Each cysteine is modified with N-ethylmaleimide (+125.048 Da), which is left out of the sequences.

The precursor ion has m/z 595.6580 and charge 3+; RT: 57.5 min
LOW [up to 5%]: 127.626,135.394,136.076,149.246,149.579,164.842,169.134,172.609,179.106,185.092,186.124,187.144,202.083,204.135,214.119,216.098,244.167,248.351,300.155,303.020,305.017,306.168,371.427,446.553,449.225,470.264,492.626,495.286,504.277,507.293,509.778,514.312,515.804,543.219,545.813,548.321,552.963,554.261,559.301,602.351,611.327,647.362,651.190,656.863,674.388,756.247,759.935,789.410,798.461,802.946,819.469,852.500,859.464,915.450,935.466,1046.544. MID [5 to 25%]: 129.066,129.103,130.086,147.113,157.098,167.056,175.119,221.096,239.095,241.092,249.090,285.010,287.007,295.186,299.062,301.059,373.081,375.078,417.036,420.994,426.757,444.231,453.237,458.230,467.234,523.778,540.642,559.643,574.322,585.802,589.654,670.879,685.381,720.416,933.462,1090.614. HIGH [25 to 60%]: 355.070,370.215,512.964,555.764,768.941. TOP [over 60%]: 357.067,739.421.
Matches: {"M[Oxidation]TPVHITHLPQNRPK": "99%"}
Modifications: oxidation on M1; Monoisotopic mass: 1783.9516 Da; Mass error: +0.3 ppm; Precursor neutral mass: 1783.952 Da
Identified fragments:
147.113  y1
244.167  y2
514.312  y4
739.421  y6
370.215  y6++
852.500  y7
426.757  y7++
495.286  y8++
1090.614  y9
545.813  y9++
602.351  y10++
670.879  y11++
720.416  y12++
768.941  y13++
512.964  y13+++
819.469  y14++
249.090  b2
933.462  b8
467.234  b8++
1046.544  b9
523.778  b9++
129.103  y1-H2O
130.086  y1-NH3
759.935  y13-H2O++
185.092  b2-CH4SO
915.450  b8-H2O
458.230  b8-H2O++
221.096  a2
574.322  precursor-CH4SO+++
589.654  precursor-H2O+++
548.321  PVHIT internal
685.381  PVHITH internal

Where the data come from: The sample analysed here came from Drosophila melanogaster. The sample: strain: S2R+; material: cells; genotype: control knockdown (lacZ dsRNA). For digestion, trypsin was used. MS2 spectra: HCD, acquired on Q Exactive Plus.